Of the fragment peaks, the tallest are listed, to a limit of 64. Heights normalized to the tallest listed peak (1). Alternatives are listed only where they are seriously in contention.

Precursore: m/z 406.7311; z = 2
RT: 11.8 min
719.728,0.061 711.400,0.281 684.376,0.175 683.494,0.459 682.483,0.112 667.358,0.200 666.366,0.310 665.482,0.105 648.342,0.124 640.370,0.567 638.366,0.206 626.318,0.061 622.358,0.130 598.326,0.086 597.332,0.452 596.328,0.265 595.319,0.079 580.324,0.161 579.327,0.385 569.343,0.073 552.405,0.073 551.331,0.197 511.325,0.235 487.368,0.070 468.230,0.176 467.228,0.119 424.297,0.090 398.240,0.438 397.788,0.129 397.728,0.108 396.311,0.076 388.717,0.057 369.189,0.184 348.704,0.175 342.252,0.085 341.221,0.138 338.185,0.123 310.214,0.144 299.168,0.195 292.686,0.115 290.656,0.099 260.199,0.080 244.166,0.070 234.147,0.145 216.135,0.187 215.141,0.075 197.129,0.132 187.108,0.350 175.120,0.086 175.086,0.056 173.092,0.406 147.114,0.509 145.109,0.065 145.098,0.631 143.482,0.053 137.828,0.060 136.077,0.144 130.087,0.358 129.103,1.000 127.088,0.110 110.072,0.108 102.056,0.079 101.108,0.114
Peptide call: TAEIGPPK, probability 99%
PTMs: none
Molecular formula: C36H61N9O12
Monoisotopic mass: 811.4440 Da
Precursor mass error: +4.5 ppm
Neutral mass: 811.448 Da
Fragment annotation:
129.103	y1-H2O
145.098	a2
640.370	y6
147.114	y1
398.240	y4
173.092	b2
130.087	y1-NH3
711.400	y7
511.325	y5
341.221	y3
622.358	y6-H2O
648.342	b7-H2O
101.108	Imm-K
397.728	precursor-H2O 2+
102.056	Imm-E
244.166	y2

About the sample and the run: Species of origin: Desulfofundulus sp. TPOSR. Digestion was done with trypsin. Tandem mass spectra were obtained on Orbitrap Exploris 480 by means of HCD fragmentation.